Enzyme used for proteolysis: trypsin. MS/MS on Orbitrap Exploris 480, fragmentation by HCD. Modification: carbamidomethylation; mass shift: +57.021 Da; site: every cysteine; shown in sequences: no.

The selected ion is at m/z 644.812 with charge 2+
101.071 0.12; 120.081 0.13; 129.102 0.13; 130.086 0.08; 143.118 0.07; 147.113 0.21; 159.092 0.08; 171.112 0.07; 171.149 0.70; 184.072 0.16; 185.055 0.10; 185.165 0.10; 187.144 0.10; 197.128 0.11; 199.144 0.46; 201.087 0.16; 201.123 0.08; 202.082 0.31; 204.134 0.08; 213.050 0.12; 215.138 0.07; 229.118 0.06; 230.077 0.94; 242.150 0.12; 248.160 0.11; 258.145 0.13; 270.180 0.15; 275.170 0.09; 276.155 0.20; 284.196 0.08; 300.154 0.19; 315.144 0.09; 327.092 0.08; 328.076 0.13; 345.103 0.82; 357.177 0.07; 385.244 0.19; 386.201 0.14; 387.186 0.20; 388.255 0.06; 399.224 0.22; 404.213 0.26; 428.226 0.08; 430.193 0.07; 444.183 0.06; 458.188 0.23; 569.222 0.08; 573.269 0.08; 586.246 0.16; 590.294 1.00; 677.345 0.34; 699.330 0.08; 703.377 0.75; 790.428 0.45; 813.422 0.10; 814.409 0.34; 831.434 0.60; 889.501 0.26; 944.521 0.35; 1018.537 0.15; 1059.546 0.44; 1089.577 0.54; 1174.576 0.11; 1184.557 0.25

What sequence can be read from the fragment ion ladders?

The neutral mass is 1287.609 Da for the 2+ precursor at m/z 644.812.

y-ion ladder, read starting at the C-terminus, from H2O plus a proton (19.018):
y1 147.113: +128.095 = K
y2 276.155: +129.042 = E
y3 404.213: +128.058 = Q
y4 590.294: +186.081 = W
y5 703.377: +113.083 = L/I
y6 831.434: +128.057 = Q
y7 944.521: +113.087 = L/I
y8 1059.546: +115.025 = D
y9 1174.576: +115.030 = D
Last y ion to whole peptide (MH+): 114.04 = N

From a start of one proton (1.007), the b ions read from the N-terminal end:
b2 230.077: +229.070 = possibly D + N
b3 345.103: +115.026 = D
b4 458.188: +113.085 = L/I
b5 586.246: +128.058 = Q
b6 699.330: +113.084 = L/I

The peptide assignment is NDDLQIWQEK, for which the calculated mass is 1287.610 Da. Telling L from I takes more than these masses.

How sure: 0.99
Peak annotations: 147.113 y1, 276.155 y2, 404.213 y3, 590.294 y4, 703.377 y5, 831.434 y6, 944.521 y7, 1059.546 y8, 1174.576 y9, 230.077 b2, 345.103 b3, 458.188 b4, 586.246 b5, 699.330 b6, 129.102 y1-H2O, 130.086 y1-NH3, 258.145 y2-H2O, 386.201 y3-H2O, 387.186 y3-NH3, 573.269 y4-NH3, 813.422 y6-H2O, 814.409 y6-NH3, 213.050 b2-NH3, 327.092 b3-H2O, 328.076 b3-NH3, 569.222 b5-NH3, 202.082 a2, 430.193 a4, 201.123 internal DL-CO, 229.118 internal DL, 242.150 internal LQ, 315.144 internal WQ, 357.177 internal DLQ, 428.226 internal QIW, 101.071 immonium Q, 159.092 immonium W
Likely co-fragmented peptide: VVAEVLSSDIAGK [z=2] - 199.144 b2, 204.134 y2, 270.180 b3, 275.170 y3, 388.255 y4, 399.224 b4, 677.345 y7, 790.428 y8, 889.501 y9, 1018.537 y10, 1089.577 y11